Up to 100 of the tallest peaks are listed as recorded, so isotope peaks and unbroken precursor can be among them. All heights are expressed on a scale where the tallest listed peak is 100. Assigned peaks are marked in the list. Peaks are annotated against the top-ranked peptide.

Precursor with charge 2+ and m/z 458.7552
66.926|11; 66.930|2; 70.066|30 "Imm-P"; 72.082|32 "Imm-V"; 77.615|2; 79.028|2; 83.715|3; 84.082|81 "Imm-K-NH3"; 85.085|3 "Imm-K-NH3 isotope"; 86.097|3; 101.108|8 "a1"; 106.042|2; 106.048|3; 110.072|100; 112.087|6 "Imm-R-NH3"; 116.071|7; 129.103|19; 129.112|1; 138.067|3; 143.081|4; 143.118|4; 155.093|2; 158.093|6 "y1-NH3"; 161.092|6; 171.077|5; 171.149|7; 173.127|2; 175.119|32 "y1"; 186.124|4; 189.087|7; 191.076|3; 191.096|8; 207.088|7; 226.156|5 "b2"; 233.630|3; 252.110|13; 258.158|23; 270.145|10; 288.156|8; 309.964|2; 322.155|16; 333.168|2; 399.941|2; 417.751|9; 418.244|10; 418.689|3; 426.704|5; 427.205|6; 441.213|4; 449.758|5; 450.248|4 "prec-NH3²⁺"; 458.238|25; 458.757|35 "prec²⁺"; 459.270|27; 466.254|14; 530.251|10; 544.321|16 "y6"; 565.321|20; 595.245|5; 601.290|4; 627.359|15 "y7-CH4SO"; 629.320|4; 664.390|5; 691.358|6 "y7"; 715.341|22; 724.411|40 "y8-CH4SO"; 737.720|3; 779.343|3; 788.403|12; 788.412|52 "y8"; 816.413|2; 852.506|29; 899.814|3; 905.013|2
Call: KPM(+15.99)GAAVAR
Confidence: 99%
Mods: oxidation on M3
Intensity explained: 41%
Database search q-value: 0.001
From protein: UDP-N-acetylmuramoyl-L-alanyl-D-glutamate--2,6-diaminopimelate ligase (murE, A0ABY3ZAI1)
Position in protein: 457-465
Taxon: Streptomyces rimosus

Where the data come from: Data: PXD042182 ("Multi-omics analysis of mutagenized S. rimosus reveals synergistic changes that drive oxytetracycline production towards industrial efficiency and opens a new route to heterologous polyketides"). Biological source: Streptomyces rimosus subsp. rimosus. Conditions of this sample: material: cells. Enzyme: trypsin. Instrument = Q Exactive HF. Fragments with a clear isotope pattern were recalculated as singly charged ions.